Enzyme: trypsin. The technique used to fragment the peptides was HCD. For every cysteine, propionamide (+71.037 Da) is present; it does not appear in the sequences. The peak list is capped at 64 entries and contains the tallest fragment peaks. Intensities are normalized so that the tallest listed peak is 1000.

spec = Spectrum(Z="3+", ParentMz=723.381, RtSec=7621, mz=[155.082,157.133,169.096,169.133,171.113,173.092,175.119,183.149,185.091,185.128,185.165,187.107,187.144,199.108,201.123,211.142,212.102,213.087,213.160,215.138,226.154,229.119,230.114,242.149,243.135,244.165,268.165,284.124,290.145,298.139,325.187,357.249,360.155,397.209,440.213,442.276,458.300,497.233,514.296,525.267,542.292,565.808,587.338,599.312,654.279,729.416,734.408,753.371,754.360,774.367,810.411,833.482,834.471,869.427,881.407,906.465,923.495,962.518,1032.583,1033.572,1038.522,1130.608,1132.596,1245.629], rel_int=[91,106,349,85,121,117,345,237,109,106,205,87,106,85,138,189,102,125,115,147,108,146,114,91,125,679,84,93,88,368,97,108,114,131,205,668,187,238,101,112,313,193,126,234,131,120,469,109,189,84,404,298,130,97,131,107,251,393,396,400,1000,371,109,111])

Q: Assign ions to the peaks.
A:
| m/z | ion |
|---|---|
| 244.165 | y2 +PK |
| 357.249 | y3 +L |
| 458.300 | y4 +T |
| 587.338 | y5 +E |
| 734.408 | y6 +F |
| 833.482 | y7 +V |
| 962.518 | y8 +E |
| 1130.608 | y10 +PA |
| 565.808 | y10++ |
| 1245.629 | y11 +D |
| 542.292 | b5 |
| 599.312 | b6 +G |
| 810.411 | b9 +PGG |
| 923.495 | b10 +L |
| 1038.522 | b11 +D |
| 226.154 | y2-H2O |
| 169.096 | b2-NH3 |
| 298.139 | b3-NH3 |
| 525.267 | b5-NH3 |
| 906.465 | b10-NH3 |
| 514.296 | a5 |
| 155.082 | int. GP |
| 171.113 | int. GL |
| 183.149 | int. LP-CO |
| 185.091 | int. DP-CO |
| 187.144 | int. TL-CO |
| 201.123 | int. LD-CO |
| 211.142 | int. LP |
| 212.102 | int. GPG |
| 213.087 | int. DP |
| 215.138 | int. TL |
| 229.119 | int. LD |
| 284.124 | int. DPA |
| 325.187 | int. PGGL |
| 397.209 | int. LDPA |
| 440.213 | int. PGGLD |

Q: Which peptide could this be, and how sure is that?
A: KGEQVGPGGLDPAEVFETLPK (confidence 99%)

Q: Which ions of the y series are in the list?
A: y2, y3, y4, y5, y6, y7, y8, y10 and y11.